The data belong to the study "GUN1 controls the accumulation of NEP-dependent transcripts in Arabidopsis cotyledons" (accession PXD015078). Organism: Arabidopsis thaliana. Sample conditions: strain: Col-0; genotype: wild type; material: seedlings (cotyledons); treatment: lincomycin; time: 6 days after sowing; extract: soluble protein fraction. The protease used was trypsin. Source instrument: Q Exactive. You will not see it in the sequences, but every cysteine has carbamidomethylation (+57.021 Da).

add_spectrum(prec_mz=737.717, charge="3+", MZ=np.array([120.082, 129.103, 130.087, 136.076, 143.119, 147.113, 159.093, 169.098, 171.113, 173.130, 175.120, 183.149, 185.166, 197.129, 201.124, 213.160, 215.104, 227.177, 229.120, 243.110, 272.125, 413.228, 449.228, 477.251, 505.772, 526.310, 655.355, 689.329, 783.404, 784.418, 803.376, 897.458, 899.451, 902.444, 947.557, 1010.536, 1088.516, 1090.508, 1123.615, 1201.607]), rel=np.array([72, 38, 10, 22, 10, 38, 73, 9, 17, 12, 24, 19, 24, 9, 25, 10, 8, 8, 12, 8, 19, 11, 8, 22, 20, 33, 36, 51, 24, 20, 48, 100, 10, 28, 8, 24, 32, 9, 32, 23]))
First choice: M[+15.9949]LAVLE[-18.0106]QNILWVNPDCGLK
Estimated probability: 50%
Matched peaks: 897.458: b8; 159.093: imm W; 689.329: y6; 803.376: y7; 129.103: y1-H2O; 147.113: y1; 655.355: b6; 526.310: b5-H2O; 1123.615: b10; 1088.516: y9; 902.444: y8; 1010.536: b9; 783.404: b7; 185.166: int VL-CO; 1201.607: y10; 477.251: y4; 171.113: int AV; 413.228: b4-H2O; 143.119: int AV-CO; 213.160: int VL; 130.087: y1-NH3; 197.129: b2-CH4SO; 227.177: int IL; 243.110: int QN